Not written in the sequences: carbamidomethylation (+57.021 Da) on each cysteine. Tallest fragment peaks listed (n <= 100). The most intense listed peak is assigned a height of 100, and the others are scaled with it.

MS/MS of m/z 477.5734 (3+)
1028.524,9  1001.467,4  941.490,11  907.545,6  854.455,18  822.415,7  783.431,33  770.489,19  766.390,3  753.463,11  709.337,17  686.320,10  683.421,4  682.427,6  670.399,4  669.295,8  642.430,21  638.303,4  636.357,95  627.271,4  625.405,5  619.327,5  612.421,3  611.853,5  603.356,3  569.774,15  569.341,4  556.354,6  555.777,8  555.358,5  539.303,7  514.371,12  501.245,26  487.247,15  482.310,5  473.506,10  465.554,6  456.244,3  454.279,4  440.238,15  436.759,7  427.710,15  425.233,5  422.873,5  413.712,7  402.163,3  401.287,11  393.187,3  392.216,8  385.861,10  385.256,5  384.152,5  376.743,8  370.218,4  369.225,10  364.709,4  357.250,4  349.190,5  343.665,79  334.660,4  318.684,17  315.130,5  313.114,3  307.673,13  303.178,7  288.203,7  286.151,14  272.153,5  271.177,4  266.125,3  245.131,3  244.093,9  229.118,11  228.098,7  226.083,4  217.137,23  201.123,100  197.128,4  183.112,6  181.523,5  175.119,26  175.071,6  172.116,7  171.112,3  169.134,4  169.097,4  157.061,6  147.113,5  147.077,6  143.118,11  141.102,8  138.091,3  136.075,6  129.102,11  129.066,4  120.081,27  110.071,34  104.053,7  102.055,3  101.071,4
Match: DLSSSSAFPVHQR - firm
PTMs: none | Molecular formula: C61H95N19O21 | Explained intensity: 40% | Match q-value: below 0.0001 | From protein: Probable ATP-dependent 6-phosphofructokinase (TGME49_240890, A0A125YZ29) | Location: 110-122
Annotated peaks: 101.07 [imm(Q)] | 110.07 [imm(H)] | 120.08 [imm(F)] | 175.12 [y1] | 201.12 [a2] | 229.12 [b2] | 286.15 [y2-NH3] | 303.18 [y2] | 318.68 [y5²⁺] | 392.22 [y6²⁺] | 440.24 [y3] | 539.30 [y4] | 619.33 [y5-NH3] | 636.36 [y5] | 766.39 [y6-NH3] | 783.43 [y6] | 854.46 [y7] | 941.49 [y8] | 1028.52 [y9]
Probable second peptide in the scan: RREEDPAFHQQLLLR (4+, m/z 477.76): 288.20 [y2] | 401.29 [y3] | 514.37 [y4] | 642.43 [y5] | 686.32 [b5] | 770.49 [y6] | 907.55 [y7]

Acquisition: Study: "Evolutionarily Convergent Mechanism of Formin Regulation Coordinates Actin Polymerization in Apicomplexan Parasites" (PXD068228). The sample derives from Toxoplasma gondii ME49. Conditions of this sample: strain: ME49; extract: in-gel tryptic digest. The digestion used trypsin. Data were collected on Orbitrap Eclipse.